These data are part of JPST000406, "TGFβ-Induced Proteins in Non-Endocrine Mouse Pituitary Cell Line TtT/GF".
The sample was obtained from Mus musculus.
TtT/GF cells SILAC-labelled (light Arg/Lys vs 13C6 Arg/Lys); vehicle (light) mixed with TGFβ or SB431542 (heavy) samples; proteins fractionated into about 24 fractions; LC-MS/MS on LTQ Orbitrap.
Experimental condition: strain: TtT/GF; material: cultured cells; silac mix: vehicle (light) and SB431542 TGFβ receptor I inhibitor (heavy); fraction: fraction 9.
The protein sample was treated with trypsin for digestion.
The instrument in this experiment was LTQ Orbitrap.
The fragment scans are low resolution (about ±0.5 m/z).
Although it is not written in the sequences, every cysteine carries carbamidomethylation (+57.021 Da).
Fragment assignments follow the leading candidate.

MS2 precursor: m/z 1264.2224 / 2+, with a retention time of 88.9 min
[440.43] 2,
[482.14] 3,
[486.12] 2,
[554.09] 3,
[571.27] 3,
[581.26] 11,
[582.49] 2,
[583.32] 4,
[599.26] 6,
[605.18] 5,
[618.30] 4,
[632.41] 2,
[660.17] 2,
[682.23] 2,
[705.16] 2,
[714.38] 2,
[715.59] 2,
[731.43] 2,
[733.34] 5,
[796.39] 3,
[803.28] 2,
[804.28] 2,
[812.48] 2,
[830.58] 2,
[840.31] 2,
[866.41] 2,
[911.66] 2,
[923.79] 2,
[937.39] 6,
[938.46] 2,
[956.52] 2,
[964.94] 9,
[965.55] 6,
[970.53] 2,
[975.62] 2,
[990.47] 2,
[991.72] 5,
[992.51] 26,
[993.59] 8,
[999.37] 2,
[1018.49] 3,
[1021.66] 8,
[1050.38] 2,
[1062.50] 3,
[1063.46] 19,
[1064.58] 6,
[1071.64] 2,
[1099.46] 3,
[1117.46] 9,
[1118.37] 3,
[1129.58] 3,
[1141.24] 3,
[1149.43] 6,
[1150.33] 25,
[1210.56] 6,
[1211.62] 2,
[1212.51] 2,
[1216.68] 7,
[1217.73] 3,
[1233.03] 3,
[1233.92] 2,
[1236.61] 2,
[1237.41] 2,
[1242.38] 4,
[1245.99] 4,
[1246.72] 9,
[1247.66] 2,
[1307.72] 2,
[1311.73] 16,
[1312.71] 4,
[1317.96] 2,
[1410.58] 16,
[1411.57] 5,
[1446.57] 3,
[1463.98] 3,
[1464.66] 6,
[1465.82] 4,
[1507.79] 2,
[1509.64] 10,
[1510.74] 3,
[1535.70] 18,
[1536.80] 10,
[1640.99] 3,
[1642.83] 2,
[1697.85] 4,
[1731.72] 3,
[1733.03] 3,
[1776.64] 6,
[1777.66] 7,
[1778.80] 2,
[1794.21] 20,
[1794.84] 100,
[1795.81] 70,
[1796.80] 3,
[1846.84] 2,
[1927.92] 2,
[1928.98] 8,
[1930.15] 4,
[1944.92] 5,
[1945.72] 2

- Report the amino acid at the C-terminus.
  The residue is lysine (K).

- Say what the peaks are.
  m/z 482.14: y4+
m/z 583.32: y5+ +T
m/z 682.23: y6+ +V
m/z 796.39: y7+ +N
m/z 992.51: y9+ +PV
m/z 1063.46: y10+ +A
m/z 1210.56: y11+ +F
m/z 1311.73: y12+ +T
m/z 1410.58: y13+ +V
m/z 1509.64: y14+ +V
m/z 1697.85: y16+ +GM
m/z 1794.84: y17+ +P
m/z 1928.98: y18+ +K[Label:13C(6)]
m/z 964.94: y18++
m/z 1150.33: y22++
m/z 486.12: b5+
m/z 599.26: b6+ +L
m/z 733.34: b7+ +K[Label:13C(6)]
m/z 1018.49: b10+ +PGM
m/z 1117.46: b11+ +V
m/z 1216.68: b12+ +V
m/z 1464.66: b14+ +TF
m/z 1535.70: b15+ +A
m/z 1731.72: b17+ +PV
m/z 1944.92: b19+ +NV
m/z 581.26: b6-H2O+
m/z 1927.92: b19-NH3+
m/z 571.27: a6+
m/z 993.59: y9+ iso1
m/z 1064.58: y10+ iso1
m/z 1118.37: b11+ iso1
m/z 1211.62: y11+ iso1
m/z 1217.73: b12+ iso1
m/z 1312.71: y12+ iso1
m/z 1411.57: y13+ iso1
m/z 1465.82: b14+ iso1
m/z 1510.74: y14+ iso1
m/z 1536.80: b15+ iso1
m/z 1795.81: y17+ iso1
m/z 1930.15: y18+ iso1

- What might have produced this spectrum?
  VETGVLK[Label:13C(6)]PGMVVTFAPVNVTTEVK[Label:13C(6)]
Confidence: 99%

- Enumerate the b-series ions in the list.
  b5, b6, b7, b10, b11, b12, b14, b15, b17 and b19.

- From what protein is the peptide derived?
  Elongation factor 1-alpha 1 (Eef1a1, P10126), residues 267 to 290.

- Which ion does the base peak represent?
  The signal at m/z 1794.84 is annotated y17+: the last 17 residues (PGMVVTFAPVNVTTEVK), charge 1+.

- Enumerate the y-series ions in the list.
  y4, y5, y6, y7, y9, y10, y11, y12, y13, y14, y16, y17, y18 and y22.